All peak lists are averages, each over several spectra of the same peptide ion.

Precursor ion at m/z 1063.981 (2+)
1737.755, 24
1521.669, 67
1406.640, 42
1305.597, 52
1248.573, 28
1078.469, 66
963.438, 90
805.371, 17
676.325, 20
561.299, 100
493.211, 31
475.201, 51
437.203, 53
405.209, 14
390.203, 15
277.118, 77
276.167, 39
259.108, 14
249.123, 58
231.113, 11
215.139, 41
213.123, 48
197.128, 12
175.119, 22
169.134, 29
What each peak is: y1 +R 175.12; y2 +T 276.17; y3 +E 405.21; y5 +GV 561.30; y6 +D 676.33; y7 +E 805.37; y9 +GT 963.44; y10 +D 1078.47; y12 +GI 1248.57; y13 +G 1305.60; y14 +T 1406.64; y15 +D 1521.67; y17 +CI 1737.76; b2 +EF 277.12; b3 +I 390.20; b4 +C 493.21; b2-H2O 259.11; b4-H2O 475.20; a2 249.12
Ranking:
  EFICIDTGGIDGTEDGVETR 99%
PTMs: none | Chemical formula: C88H139N23O36S | Share of listed intensity explained: 81% | Bond coverage: 15 of 19 | Source protein: GTPase Der (der, P0A6P5) | Position in protein: 51-70 | Organism: Escherichia coli | Stretches of unproven order: E1-F2, G9-I10, G12-T13, G16-V17

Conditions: Sample species: Escherichia coli. MS/MS fragmentation: HCD.